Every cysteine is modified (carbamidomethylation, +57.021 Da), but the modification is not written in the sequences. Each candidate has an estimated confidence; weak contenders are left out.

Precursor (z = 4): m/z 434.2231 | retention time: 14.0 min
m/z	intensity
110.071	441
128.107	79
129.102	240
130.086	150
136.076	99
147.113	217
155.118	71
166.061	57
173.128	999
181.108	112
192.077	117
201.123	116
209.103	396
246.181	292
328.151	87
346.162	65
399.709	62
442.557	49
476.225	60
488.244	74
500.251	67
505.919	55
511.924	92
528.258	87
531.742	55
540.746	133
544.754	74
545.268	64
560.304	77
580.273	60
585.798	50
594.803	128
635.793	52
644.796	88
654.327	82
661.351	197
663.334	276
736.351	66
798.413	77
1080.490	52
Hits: {"TVAHHGGLYHTNAEVK": 0.99}
Mods: none
Formula: C76H116N24O23
Monoisotopic mass: 1732.8645 Da
Bonds covered: 9 of 15
Neutral mass: 1732.863 Da
Residues the ladder does not order: T1-V2, G6-Y9, N12-E14
Peak labels:
y1: 147.113
y2: 246.181
y5: 560.304
y6: 661.351
y7: 798.413
y7(2+): 399.709
y11(2+): 594.803
y12(2+): 663.334
y12(3+): 442.557
y13(3+): 488.244
y14(3+): 511.924
b2: 201.123
y1-H2O: 129.102
y1-NH3: 130.086
y11-H2O(2+): 585.798
y12-H2O(2+): 654.327
a2: 173.128
AH-CO internal: 181.108
AH internal: 209.103
AHH internal: 346.162
imm. H: 110.071
imm. Y: 136.076

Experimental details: Conditions of this sample: run type: standard. Dissociation method: HCD. These are synthetic peptides, not a digest.